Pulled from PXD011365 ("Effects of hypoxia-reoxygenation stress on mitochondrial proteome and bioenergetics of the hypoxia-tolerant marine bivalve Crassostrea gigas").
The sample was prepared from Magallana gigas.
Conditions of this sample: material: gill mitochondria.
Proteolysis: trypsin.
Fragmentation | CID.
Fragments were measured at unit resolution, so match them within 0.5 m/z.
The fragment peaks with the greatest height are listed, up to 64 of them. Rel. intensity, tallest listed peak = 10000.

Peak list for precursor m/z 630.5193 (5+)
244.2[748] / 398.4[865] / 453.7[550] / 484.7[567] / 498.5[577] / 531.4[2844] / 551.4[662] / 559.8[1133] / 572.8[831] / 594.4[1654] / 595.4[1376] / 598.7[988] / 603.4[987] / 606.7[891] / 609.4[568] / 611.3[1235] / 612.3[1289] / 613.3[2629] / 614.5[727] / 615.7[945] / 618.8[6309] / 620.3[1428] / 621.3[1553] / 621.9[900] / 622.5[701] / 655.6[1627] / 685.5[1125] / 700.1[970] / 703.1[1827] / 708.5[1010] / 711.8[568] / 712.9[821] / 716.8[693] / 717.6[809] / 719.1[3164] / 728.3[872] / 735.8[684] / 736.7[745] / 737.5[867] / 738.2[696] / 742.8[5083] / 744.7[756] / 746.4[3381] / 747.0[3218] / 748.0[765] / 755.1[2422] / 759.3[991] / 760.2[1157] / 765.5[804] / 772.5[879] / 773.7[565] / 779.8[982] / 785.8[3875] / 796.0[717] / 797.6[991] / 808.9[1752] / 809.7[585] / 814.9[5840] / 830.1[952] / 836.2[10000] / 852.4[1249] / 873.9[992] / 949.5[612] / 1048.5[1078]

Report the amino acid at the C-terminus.
Arginine, R.

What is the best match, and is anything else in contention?
  HLESQLSEANAKIEEANRQIQDLNNQR: 90%

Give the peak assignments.
398.4 → b7 2+
498.5 → b9 2+
531.4 → y4
700.1 → y11 2+
708.5 → b6
719.1 → y18 3+
742.8 → y19 3+
759.3 → y6
785.8 → y20 3+
797.6 → b21 3+
814.9 → y21 3+
836.2 → b22 3+
852.4 → y22 3+

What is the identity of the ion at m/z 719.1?
You are looking at y18 3+ at m/z 719.1, which corresponds to the last 18 residues (NAKIEEANRQIQDLNNQR), charge 3+.

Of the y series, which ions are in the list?
y4, y6, y11, y18, y19, y20, y21 and y22.

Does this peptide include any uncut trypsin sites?
The sequence shows 2: after K12 and R18.